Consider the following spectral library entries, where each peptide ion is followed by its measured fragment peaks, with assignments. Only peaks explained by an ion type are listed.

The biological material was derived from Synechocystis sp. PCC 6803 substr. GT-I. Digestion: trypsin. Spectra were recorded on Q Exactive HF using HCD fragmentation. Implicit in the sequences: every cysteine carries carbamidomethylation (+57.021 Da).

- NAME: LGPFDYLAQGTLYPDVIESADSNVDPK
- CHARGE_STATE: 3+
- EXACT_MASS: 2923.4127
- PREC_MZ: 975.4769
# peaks
  213.087 [58] "int(PD)"
  226.155 [10] "y2-H2O"
  244.166 [100] "y2"
  312.155 [59] "int(PDV)"
  359.192 [18] "y3"
  376.150 [12] "int(YPD)"
  417.177 [8] "int(GPFD)"
  425.239 [14] "int(PDVI)"
  530.262 [8] "b5"
  554.282 [16] "int(PDVIE)"
  659.337 [22] "y6"
  693.324 [12] "b6"
  743.356 [16] "y14^2"
  774.362 [28] "y7"
  806.407 [17] "b7"
  824.891 [8] "y15^2"
  845.399 [29] "y8"
  877.445 [16] "b8"
  932.431 [65] "y9"
  1005.505 [18] "b9"
  1043.466 [8] "y10-H2O"
  1061.473 [67] "y10"
  1145.566 [29] "b11-H2O"
  1163.573 [18] "b11"
  1174.560 [43] "y11"
  1258.649 [31] "b12-H2O"
  1276.659 [26] "b12"
  1388.645 [8] "y13"
  1421.710 [20] "b13-H2O"
  1439.722 [36] "b13"
  1485.708 [49] "y14"
  1651.801 [8] "b15"
Certainty: high

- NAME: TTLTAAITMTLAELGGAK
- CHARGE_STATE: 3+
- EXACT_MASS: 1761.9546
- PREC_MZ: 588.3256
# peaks
  129.102 [7] "y1-H2O"
  130.086 [24] "y1-NH3"
  147.113 [7] "y1"
  175.108 [30] "a2"
  185.092 [13] "b2-H2O"
  187.144 [24] "int(TL-CO)"
  203.103 [27] "b2"
  205.101 [12] "int(TM-CO)"
  215.139 [15] "int(TL)"
  233.095 [7] "int(TM)"
  244.129 [11] "int(TAA)"
  275.171 [11] "y3"
  298.176 [15] "b3-H2O"
  332.193 [33] "y4"
  357.213 [14] "int(LTAA)"
  445.277 [32] "y5"
  541.299 [17] "b6-H2O"
  556.308 [7] "y6-H2O"
  559.309 [20] "b6"
  574.320 [30] "y6"
  645.357 [100] "y7"
  654.383 [10] "b7-H2O"
  672.393 [7] "b7"
  755.432 [12] "b8-H2O"
  758.440 [47] "y8"
  859.489 [52] "y9"
  972.518 [9] "y10-H2O"
  990.527 [21] "y10"
  1073.568 [12] "y11-H2O"
  1091.578 [15] "y11"
Certainty: high

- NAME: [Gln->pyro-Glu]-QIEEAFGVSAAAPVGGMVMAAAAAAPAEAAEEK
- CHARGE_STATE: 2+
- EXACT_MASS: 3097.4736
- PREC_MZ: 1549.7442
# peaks
  330.129 [7] "int(EEA)"
  354.166 [6] "b3"
  476.234 [7] "y4"
  483.208 [25] "b4"
  536.235 [14] "b5-H2O"
  541.281 [7] "int(PVGGMV)"
  547.274 [9] "y5"
  554.246 [67] "b5"
  683.301 [10] "b6-H2O"
  701.314 [38] "b6"
  758.335 [70] "b7"
  829.409 [5] "a8"
  844.404 [100] "y8"
  857.403 [54] "b8"
  915.441 [52] "y9"
  926.425 [8] "b9-H2O"
  944.435 [10] "b9"
  986.478 [27] "y10"
  997.462 [16] "b10-H2O"
  1057.516 [28] "y11"
  1086.510 [14] "b11"
  1128.553 [21] "y12"
  1157.549 [7] "b12"
  1199.589 [17] "y13"
  1270.629 [13] "y14"
  1401.669 [16] "y15"
  1500.736 [8] "y16"
  1688.798 [5] "y18"
  1745.820 [17] "y19"
  1941.942 [83] "y21"
  2012.980 [22] "y22"
  2084.017 [11] "y23"
  2242.085 [17] "y25"
Certainty: high